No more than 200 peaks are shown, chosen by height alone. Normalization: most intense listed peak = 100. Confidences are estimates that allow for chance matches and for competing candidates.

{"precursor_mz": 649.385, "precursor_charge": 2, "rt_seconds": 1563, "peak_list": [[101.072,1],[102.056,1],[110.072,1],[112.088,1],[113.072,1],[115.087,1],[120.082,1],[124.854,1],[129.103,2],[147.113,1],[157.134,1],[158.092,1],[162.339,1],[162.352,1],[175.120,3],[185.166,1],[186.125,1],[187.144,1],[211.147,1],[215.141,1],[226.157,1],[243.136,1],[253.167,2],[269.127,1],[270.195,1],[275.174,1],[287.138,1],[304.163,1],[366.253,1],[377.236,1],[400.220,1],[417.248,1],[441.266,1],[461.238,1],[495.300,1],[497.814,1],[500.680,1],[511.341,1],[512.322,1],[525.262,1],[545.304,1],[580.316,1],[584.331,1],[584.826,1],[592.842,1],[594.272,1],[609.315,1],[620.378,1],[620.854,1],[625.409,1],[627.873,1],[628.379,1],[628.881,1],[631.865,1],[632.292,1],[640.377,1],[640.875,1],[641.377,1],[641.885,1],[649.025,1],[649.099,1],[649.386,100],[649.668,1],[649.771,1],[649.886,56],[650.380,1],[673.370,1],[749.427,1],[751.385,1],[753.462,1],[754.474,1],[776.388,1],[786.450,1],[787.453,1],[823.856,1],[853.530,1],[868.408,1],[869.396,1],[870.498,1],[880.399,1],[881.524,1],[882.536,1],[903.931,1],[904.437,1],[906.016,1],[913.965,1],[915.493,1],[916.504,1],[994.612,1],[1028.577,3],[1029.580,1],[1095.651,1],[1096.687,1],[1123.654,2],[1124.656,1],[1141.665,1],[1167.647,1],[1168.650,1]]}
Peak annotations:
ion	m/z
Imm-Q	101.072
Imm-E	102.056
Imm-R-NH3	112.088
y1-NH3	158.092
y1	175.120
internal LE-CO	215.141
internal LE	243.136
b2-NH3	253.167
b2	270.195
y2-NH3	287.138
y2	304.163
b3-NH3	366.253
b6²⁺	377.236
y3-NH3	400.220
y3	417.248
b7²⁺	441.266
b4-NH3	495.300
b4	512.322
y4	545.304
y9-NH3²⁺	584.331
y9²⁺	592.842
b5	625.409
parent-H2O²⁺	640.377
parent-NH3²⁺	640.875
parent-NH3²⁺+i	641.377
parent²⁺	649.386
parent²⁺+i	649.886
y5	673.370
b6	753.462
y6	786.450
y6+i	787.453
a7	853.530
b7	881.524
y7	915.493
b8	994.612
y8	1028.577
y8+i	1029.580
a9	1095.651
b9	1123.654
b9+i	1124.656
y9-NH3	1167.647
y9-NH3+i	1168.650
Candidates, best first:
  IRLELQQLER	almost certain
Modified residues: none
Molecular formula: C56H100N18O17
Share of listed intensity explained: 91%
Bond coverage: 9 of 9
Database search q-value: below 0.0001
Observed mass: 1296.755 Da
Residues whose order the peaks leave open: none

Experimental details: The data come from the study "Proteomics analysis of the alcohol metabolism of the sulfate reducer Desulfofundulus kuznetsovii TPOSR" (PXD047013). Organism: Desulfofundulus sp. TPOSR. The sample: strain: TPOSR (DSM 110707); genome: GCF_011393055.1; material: cells; treatment: lactate (20 mM) as electron donor; time: mid-exponential phase. Digestion enzyme: trypsin. The instrument was Orbitrap Exploris 480, and the fragmentation method was HCD.